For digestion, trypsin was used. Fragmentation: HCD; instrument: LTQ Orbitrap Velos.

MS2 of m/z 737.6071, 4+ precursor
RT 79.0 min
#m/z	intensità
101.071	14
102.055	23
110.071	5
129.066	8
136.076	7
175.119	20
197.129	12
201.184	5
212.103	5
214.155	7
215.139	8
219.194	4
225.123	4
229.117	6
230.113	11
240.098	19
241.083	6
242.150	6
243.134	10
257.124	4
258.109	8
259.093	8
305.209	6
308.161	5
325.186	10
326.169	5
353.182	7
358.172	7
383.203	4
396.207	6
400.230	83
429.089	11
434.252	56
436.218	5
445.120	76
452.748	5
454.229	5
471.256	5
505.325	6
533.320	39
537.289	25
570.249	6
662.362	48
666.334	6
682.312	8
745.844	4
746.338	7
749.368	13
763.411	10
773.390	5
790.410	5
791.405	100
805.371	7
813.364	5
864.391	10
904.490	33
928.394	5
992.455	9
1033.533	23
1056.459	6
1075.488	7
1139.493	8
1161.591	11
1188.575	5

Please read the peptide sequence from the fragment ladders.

The precursor at m/z 737.6071 with charge 4+ has a neutral mass of 2946.399 Da.

Starting from water plus a proton (19.018), the y series reads from the C-terminus:
y1 175.119: +156.101 = R
y3 400.230: +225.111 = possibly P + Q (order not shown)
y4 537.289: +137.059 = H
y5 666.334: +129.045 = E
y6 813.364: +147.030 = M(+15.99)
y7 928.394: +115.030 = D
y8 1056.459: +128.065 = Q
The last y ion falls 1890.95 short of MH+, which corresponds to a gap of unknown composition

In the b series, reading runs from the N-terminus and begins at a proton (1.007):
b1 434.252: +433.245 = E with the terminal +304.21
b2 533.320: +99.068 = V
b3 662.362: +129.042 = E
b4 791.405: +129.043 = E
b5 904.490: +113.085 = L/I
b6 1033.533: +129.043 = E
b7 1161.591: +128.058 = Q

Across the two ladders, b 1161.591 to the complement of y 1056.459: 730.36 = a gap of unknown composition

That gives [iTRAQ8plex]-EVEELEQ<730.36>QDM[Oxidation]EH<225.111>R; these steps do not settle the rest. L stands for leucine or isoleucine, which have the same mass.

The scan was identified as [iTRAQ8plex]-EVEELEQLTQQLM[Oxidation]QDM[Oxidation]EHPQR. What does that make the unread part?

LTQQLM[Oxidation] accounts for the 730.36 gap (calc. 730.368).
PQ accounts for the 225.111 gap (calc. 225.111).
The peptide's calculated mass is 2946.401 Da.

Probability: 0.99
Assigned peaks: b4 = 791.405; y3 = 400.230; b1 = 434.252; b3 = 662.362; b2 = 533.320; b5 = 904.490; y4 = 537.289; immonium E = 102.055; b6 = 1033.533; y1 = 175.119; internal EQ-H2O = 240.098; immonium Q = 101.071; y6-CH4SO = 749.368; internal LT-H2O = 197.129; internal TQ = 230.113; b7 = 1161.591; a4 = 763.411; internal EL = 243.134; y7-CH4SO = 864.391; y8-CH4SO = 992.455; internal EQ = 258.109; internal LT = 215.139; y9-CH4SO = 1139.493; internal EE = 259.093; internal QL-CO = 214.155; internal TQQ = 358.172; y5 = 666.334; y8 = 1056.459; internal VE = 229.117; whole tag = 305.209; internal QL = 242.150; internal EE-H2O = 241.083; a2 = 505.325; internal TQ-H2O = 212.103; y7 = 928.394; b4-H2O = 773.390; immonium H = 110.071; y6 = 813.364; internal QLTQ = 471.256; internal EL-H2O = 225.123; internal QQ = 257.124; y3-NH3 = 383.203